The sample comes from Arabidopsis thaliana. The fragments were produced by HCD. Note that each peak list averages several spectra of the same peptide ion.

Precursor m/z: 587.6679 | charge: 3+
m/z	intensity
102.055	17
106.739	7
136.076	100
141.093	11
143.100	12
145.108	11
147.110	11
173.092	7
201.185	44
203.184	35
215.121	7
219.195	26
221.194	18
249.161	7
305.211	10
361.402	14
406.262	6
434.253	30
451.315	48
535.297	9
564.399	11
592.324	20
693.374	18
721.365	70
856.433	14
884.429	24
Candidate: (+304.21)-ETGEYIAELK(+304.21)
Confidence: firm, 99%
Next best: n/a
PTMs: an iTRAQ 8-plex tag on the N-terminus and an iTRAQ 8-plex tag on K10
Chemical formula: C65[13C]14H129N17[15N]2O25
Theoretical neutral mass: 1759.9817 Da
Intensity explained: 64%
Bond coverage: 7 of 9
Protein: Large ribosomal subunit protein bL9c (RPL9, P25864)
Position in protein: 172-181
Taxon: Arabidopsis thaliana
Fragment ions: immonium E 102.055, immonium Y 136.076, cleaved tag 305.211, a1 406.262, b1 434.253, y1 451.315, b2 535.297, y2 564.399, b3 592.324, a4 693.374, b4 721.365, a5 856.433, b5 884.429